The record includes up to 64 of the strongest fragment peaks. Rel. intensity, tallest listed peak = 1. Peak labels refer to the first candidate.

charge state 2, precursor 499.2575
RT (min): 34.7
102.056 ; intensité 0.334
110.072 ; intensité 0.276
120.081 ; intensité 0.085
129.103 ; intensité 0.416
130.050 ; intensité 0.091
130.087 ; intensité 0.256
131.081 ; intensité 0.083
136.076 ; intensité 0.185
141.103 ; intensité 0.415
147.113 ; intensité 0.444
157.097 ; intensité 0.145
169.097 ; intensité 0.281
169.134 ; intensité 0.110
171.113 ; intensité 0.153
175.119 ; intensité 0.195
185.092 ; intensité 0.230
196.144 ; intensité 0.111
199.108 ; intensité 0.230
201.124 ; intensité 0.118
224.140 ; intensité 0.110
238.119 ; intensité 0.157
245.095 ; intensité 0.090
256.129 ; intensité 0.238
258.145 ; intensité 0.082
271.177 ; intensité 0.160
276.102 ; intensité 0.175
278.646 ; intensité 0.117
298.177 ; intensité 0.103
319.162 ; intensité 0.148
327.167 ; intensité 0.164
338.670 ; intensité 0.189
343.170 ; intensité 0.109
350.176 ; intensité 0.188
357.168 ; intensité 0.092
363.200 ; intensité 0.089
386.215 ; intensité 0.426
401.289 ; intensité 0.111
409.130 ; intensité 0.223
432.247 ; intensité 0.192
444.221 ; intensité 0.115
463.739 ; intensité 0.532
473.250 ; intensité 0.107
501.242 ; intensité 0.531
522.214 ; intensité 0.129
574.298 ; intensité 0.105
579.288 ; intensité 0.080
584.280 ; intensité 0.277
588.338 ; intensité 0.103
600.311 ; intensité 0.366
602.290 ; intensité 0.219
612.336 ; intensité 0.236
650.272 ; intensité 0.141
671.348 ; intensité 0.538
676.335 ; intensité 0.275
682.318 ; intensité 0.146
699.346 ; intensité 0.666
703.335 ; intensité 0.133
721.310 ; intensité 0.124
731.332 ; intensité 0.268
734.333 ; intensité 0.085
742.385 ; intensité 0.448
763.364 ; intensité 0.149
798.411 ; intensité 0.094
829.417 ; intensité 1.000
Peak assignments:
141.103  a2
169.097  b2
175.119  y1
238.119  b3-H2O
256.129  b3
327.167  b4
386.215  y4
463.739  y10^2+
501.242  y5
600.311  y6
671.348  y7
742.385  y8
829.417  y9
Likeliest peptide: APSAAVN(deam)GGPR
Chance of being right: 99%
Next best: nothing close
Modified residues: deamidation on N7 | Matched intensity: 37% | Backbone bonds with an ion: 8 of 10 | Order taken from the database: G8-P10

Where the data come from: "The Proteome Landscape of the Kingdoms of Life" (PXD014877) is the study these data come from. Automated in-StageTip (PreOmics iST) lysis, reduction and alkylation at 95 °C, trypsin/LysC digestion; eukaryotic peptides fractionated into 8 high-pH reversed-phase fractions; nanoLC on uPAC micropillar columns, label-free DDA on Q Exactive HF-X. The sample: organism: Gallus gallus; fraction: high-pH fraction 7. Digestion protease: trypsin. Fragmentation | HCD.